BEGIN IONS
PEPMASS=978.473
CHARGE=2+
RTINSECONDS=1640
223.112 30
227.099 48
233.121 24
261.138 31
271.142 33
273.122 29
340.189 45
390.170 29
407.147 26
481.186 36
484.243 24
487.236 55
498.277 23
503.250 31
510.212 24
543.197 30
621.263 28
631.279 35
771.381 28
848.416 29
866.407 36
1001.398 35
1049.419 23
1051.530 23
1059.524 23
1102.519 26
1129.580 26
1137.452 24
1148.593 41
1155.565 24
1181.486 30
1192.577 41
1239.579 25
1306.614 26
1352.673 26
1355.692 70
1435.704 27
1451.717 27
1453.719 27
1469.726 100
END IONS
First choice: YPELTGEDIHSLNPELE (confidence 99%)
Mods: none
Chemical formula: C86H130N20O32
Calculated monoisotopic mass: 1954.9160 Da
Bonds covered: 8 of 16
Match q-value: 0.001
Organism: Homo sapiens
Precursor neutral mass: 1954.931 Da
Order not shown by the fragments: Y1-E3, G6-D8, I9-H10, S11-L12, P14-E15, L16-E17
Fragment annotation: 1469.726 is b13 | 1355.692 is b12 | 487.236 is y4 | 340.189 is int(PEL) | 1148.593 is y10-H2O | 261.138 is y2 | 503.250 is b4 | 390.170 is b3 | 848.416 is b15++ | 1453.719 is y13 | 1451.717 is b13-H2O | 1435.704 is y13-H2O | 1352.673 is y12 | 1155.565 is b10 | 233.121 is a2 | 1051.530 is y9

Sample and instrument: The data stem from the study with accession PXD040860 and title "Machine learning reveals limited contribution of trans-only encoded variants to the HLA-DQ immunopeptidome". The sample was taken from Homo sapiens. Conditions of this sample: run type: fraction series; strain: IHW09023; material: HLA-homozygous B lymphoblastoid cells; medium: RPMI with 15% fetal bovine serum and sodium pyruvate; extract: HLA-DQ-bound peptides (SPVL3 antibody affinity eluate); fraction: RP-HPLC fraction 22. Undigested sample; no protease applied. MS used: TripleTOF 5600.